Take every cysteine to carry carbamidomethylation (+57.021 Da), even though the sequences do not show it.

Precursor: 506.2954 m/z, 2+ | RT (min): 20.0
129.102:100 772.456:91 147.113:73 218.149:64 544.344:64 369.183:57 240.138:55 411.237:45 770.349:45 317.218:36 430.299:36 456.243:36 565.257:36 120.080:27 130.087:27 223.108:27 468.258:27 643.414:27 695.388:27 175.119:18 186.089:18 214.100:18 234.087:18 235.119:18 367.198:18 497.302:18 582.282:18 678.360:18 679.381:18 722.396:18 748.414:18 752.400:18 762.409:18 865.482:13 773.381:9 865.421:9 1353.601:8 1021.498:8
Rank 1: (-17.03)-QKEVNIVAK [0.99]
Modifications: cyclisation to pyroglutamate on the N-terminus
Formula: C45H78N12O14
Monoisotopic mass: 1010.5760 Da
Precursor mass error: +0.2 ppm
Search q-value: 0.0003
Protein: Universal stress protein PHOS32 (LOC101493776, A0A1S2YMS9)
Protein positions: 93-101
Species: Cicer arietinum
Observed mass: 1010.576 Da
Assigned peaks:
147.113,y1
218.149,y2
317.218,y3
430.299,y4
544.344,y5
643.414,y6
772.456,y7
240.138,b2
369.183,b3
582.282,b5
865.482,b8
129.102,y1-H2O
130.087,y1-NH3
223.108,b2-NH3
565.257,b5-NH3
456.243,internal-EVNI

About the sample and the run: The sample derives from Cicer arietinum. Enzyme: trypsin. Measurements were performed with TripleTOF 6600 as the instrument.